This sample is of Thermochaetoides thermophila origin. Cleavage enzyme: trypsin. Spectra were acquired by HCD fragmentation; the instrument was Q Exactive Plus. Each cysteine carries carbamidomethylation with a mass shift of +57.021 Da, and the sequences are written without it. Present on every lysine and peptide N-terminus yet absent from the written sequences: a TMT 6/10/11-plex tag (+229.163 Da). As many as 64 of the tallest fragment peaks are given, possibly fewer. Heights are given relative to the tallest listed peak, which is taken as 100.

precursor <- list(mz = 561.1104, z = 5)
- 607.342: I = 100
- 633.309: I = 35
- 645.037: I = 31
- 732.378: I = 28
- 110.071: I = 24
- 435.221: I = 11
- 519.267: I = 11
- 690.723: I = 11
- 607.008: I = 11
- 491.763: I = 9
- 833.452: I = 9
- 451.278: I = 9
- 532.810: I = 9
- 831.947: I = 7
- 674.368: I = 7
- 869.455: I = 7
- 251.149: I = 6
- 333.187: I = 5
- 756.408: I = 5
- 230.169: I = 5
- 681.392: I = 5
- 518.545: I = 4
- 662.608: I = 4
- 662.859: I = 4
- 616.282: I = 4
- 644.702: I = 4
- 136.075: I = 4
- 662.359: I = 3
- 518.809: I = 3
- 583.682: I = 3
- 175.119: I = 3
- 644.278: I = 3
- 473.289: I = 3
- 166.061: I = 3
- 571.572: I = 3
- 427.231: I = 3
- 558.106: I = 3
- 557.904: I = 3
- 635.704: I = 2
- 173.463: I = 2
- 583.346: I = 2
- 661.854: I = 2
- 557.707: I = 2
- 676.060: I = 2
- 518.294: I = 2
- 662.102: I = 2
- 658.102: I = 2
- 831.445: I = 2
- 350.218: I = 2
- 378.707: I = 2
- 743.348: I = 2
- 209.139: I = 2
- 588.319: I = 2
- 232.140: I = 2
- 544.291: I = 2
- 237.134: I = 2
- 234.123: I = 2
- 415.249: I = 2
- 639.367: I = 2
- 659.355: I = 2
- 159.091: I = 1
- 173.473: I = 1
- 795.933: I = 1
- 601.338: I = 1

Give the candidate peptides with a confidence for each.
ANEKYPADKDIHVNWTGR (confidence 99%)

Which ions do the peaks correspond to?
y1 (175.119), y2 (232.140), y3 (333.187), y4 (519.267), y5 (633.309), y6 (732.378), y7(2+) (435.221), y8(2+) (491.763), b2 (415.249), b3 (544.291), b4(2+) (451.278), b5(2+) (532.810), b8(2+) (674.368), b10(3+) (607.342), b11(3+) (645.037), b12(3+) (690.723), y5-NH3 (616.282), prec-NH3(5+) (557.707), internal HV-CO (209.139), internal HV (237.134), internal IH (251.149), internal IHV (350.218), internal DK (473.289), internal DKD (588.319), internal ADKD (659.355), internal PADKD (756.408), imm H (110.071), imm Y (136.075), imm W (159.091), whole tag (230.169), prec-NH3(5+) 13C (557.904), prec-NH3(5+) 13C2 (558.106)

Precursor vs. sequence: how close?
Error in ppm: -2.6 (calculated m/z 561.1119).

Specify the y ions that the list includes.
y1, y2, y3, y4, y5, y6, y7 and y8.